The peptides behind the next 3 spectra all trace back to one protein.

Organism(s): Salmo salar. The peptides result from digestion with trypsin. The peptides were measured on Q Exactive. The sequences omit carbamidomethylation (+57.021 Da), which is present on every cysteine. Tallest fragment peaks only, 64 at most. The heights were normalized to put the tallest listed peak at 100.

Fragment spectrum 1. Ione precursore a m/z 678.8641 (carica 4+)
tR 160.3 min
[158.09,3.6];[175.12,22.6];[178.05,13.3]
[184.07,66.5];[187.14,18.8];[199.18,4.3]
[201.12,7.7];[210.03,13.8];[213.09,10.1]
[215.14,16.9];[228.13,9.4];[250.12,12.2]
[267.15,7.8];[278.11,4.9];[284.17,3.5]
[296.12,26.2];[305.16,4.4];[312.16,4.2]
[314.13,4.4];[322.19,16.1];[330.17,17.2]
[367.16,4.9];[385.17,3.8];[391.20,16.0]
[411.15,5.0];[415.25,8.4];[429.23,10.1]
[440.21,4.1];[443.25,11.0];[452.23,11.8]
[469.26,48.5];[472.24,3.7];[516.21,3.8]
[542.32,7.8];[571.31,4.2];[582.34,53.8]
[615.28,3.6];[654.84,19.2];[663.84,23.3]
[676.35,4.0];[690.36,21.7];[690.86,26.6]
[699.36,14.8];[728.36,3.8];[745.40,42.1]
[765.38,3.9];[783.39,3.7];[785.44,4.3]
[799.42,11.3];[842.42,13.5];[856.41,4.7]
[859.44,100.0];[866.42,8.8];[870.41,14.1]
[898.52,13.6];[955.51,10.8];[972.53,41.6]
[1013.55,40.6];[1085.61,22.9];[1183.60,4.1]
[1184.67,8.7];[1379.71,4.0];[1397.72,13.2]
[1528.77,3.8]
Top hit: ITDIVKDLDPDTAMVLINYIFFR
Reliability: high
Peak identities:
158.09  y1-17
175.12  y1
187.14  a2
213.09  internal DP
215.14  b2
228.13  internal IN
250.12  internal NY-28
278.11  internal NY
296.12  internal PDT-18
305.16  y2-17
312.16  b3-18
314.13  internal PDT
322.19  y2
330.17  b3
385.17  internal PDTA
391.20  internal INY
415.25  a4
429.23  internal TDIV
443.25  b4
452.23  y3-17
469.26  y3
472.24  internal KDLD
516.21  internal PDTAM
542.32  b5
582.34  y4
615.28  internal PDTAMV
654.84  b12-18(2+)
663.84  b12(2+)
690.36  b13-18(2+)
690.86  b13-18(2+) isotope
699.36  b13(2+)
745.40  y5
785.44  b7
842.42  y6-17
859.44  y6
898.52  b8
955.51  y7-17
972.53  y7
1013.55  b9
1085.61  y8
1184.67  y9
1379.71  b13-18
1397.72  b13
1528.77  b14

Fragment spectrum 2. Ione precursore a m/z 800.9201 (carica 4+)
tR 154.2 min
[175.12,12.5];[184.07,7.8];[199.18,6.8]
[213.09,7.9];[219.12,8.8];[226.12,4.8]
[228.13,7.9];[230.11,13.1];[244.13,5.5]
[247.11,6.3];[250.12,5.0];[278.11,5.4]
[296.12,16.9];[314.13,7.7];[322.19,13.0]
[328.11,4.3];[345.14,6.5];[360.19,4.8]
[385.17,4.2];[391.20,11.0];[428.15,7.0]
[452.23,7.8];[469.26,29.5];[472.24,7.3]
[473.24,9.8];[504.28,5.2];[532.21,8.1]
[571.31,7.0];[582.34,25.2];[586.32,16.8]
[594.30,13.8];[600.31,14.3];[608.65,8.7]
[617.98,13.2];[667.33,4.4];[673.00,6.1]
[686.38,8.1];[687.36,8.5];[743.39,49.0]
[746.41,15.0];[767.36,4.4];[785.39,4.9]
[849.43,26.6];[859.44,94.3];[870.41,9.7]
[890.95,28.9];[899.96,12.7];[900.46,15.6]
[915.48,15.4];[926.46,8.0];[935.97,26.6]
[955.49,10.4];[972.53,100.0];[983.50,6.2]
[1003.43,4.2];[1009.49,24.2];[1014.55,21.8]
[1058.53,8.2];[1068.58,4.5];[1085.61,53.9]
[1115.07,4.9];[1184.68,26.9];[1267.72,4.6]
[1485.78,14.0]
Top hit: TQDKITDIVKDLDPDTAM[+15.9949]VLINYIFFR
Reliability: high
Peak identities:
175.12  y1
213.09  b2-17
219.12  internal M[+15.9949]V-28
228.13  internal IN
230.11  b2
244.13  internal DK
247.11  internal M[+15.9949]V
250.12  internal NY-28
278.11  internal NY
296.12  internal PDT-18
314.13  internal PDT
322.19  y2
328.11  b3-17
345.14  b3
360.19  internal M[+15.9949]VL
385.17  internal PDTA
391.20  internal INY
452.23  y3-17
469.26  y3
472.24  internal KDLD
473.24  b4
504.28  internal LINY
532.21  internal PDTAM[+15.9949]
582.34  y4
586.32  b5
600.31  b16(3+)
673.00  b18(3+)
687.36  b6
743.39  b13(2+)
849.43  b15(2+)
859.44  y6
890.95  b16-18(2+)
899.96  b16(2+)
900.46  b16(2+) isotope
915.48  b8
926.46  b17-18(2+)
972.53  y7
1014.55  b9
1058.53  b19(2+)
1068.58  y8-17
1085.61  y8
1115.07  b20(2+)
1184.68  y9
1267.72  y10-64
1485.78  b13

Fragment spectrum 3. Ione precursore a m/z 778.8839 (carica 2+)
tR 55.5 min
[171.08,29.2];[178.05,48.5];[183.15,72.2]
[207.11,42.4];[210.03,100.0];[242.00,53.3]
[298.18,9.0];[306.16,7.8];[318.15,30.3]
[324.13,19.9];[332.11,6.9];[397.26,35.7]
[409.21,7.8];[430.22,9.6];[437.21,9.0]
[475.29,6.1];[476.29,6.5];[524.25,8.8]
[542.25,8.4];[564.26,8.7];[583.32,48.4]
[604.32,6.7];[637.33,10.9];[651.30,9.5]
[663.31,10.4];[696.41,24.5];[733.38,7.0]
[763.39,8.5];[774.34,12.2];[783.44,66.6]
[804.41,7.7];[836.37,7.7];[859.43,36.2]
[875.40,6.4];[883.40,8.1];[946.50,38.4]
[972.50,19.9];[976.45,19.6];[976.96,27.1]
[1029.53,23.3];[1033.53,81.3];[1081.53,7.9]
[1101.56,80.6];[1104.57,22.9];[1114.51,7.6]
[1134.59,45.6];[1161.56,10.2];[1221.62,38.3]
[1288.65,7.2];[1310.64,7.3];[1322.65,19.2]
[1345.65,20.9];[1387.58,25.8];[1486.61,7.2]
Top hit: FSTSTSYSLGEHLK
Reliability: high
Peak identities:
207.11  a2
318.15  b3-18
324.13  internal GEH
397.26  y3
583.32  y5
696.41  y6
774.34  b7
783.44  y7
946.50  y8
1033.53  y9
1134.59  y10
1221.62  y11
1322.65  y12

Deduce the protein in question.
Alpha-1-antitrypsin homolog (LOC106608112, A0A1S3SAE4).

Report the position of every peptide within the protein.
TQDKITDIVKDLDPDTAMVLINYIFFR (197-223), ITDIVKDLDPDTAMVLINYIFFR (201-223), FSTSTSYSLGEHLK (323-336).

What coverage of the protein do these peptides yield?
Of 426 residues, they cover 41 (10%).